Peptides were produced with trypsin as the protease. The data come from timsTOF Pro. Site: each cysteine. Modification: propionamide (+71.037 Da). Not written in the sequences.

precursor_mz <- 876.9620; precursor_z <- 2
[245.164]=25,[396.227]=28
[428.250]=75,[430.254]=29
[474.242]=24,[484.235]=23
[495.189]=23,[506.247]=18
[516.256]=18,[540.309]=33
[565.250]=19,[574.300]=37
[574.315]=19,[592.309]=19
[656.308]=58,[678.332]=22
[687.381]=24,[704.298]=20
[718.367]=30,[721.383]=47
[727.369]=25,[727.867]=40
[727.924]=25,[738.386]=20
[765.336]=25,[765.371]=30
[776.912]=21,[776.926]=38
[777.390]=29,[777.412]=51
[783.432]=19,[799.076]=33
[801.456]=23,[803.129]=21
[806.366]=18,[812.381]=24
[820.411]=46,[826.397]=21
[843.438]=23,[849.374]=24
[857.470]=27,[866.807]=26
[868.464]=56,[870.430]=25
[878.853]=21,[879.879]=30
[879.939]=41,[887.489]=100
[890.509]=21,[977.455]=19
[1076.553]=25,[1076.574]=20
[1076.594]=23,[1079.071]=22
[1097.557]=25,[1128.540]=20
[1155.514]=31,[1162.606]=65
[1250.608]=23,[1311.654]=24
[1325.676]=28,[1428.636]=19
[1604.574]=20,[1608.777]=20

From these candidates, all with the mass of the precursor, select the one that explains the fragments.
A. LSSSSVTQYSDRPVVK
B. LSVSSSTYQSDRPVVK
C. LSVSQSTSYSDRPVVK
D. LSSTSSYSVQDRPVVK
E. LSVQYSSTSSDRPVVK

E
Ion matches (b and y): 4 for A, 5 for B, 5 for C, 4 for D and 10 for E.

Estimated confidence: 0.99
Matched peaks: [(887.489, "y(8)"), (1162.606, "y(11)"), (1325.676, "y(12)"), (727.369, "y(13)++"), (776.912, "y(14)++"), (820.411, "y(15)++"), (428.250, "b(4)"), (765.371, "b(7)"), (1155.514, "b(11)"), (656.308, "b(12)++"), (783.432, "y(7)-NH3"), (718.367, "y(13)-H2O++"), (727.867, "y(13)++ isotope")]